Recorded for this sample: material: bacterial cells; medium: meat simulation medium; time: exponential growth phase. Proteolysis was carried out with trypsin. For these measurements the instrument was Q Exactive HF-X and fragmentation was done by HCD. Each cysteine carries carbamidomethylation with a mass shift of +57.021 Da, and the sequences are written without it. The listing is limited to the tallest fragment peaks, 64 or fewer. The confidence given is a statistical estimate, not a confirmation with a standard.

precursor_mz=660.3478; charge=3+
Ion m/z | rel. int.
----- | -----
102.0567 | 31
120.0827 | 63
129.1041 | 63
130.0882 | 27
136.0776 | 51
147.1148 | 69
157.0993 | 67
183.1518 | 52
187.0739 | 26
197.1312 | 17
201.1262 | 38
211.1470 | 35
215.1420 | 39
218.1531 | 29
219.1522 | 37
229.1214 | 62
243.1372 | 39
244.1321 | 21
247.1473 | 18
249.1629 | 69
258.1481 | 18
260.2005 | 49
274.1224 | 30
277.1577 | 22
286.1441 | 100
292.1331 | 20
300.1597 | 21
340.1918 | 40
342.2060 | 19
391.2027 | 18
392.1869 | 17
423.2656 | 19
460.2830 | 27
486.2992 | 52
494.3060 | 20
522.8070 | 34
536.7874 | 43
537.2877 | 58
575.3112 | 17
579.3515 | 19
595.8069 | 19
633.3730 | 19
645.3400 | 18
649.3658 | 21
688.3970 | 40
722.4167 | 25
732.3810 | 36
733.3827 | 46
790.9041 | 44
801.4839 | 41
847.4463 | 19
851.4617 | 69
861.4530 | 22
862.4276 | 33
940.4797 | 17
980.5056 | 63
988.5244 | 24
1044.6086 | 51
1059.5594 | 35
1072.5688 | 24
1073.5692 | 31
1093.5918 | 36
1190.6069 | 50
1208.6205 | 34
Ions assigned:
147.1148  y1 +K
260.2005  y2 +L
486.2992  y4 +PE
649.3658  y5 +Y
988.5244  y8 +TTH
1059.5594  y9 +A
1190.6069  y10 +M
595.8069  y10 2+
645.3400  y11 2+ +V
790.9041  y14 2+ +GSF
847.4463  y15 2+ +I
940.4797  y17 2+ +GE
157.0993  b2 +VG
286.1441  b3 +E
130.0882  y1-NH3
129.1041  a2
258.1481  a3
274.1224  internal GSF-H2O
292.1331  internal GSF
300.1597  internal GEI
340.1918  internal PEL
391.2027  internal GSFV
102.0567  immonium E
120.0827  immonium F
136.0776  immonium Y
Leading candidate: VGEIGSFVMATTHYPELK
Posterior probability: 99%
Runners-up: n/a
Error: +17.5 ppm
Explained intensity: 42%
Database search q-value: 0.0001
Protein's organism: Carnobacterium divergens
Observed mass: 1978.022 Da
Looks chimeric with: YLDKLIDELAK/2 at m/z 660.89, with y2 218.1531, b2 277.1577, b3 392.1869, y4 460.2830, y5 575.3112, b5 633.3730, y6 688.3970, y7 801.4839, y9 1044.6086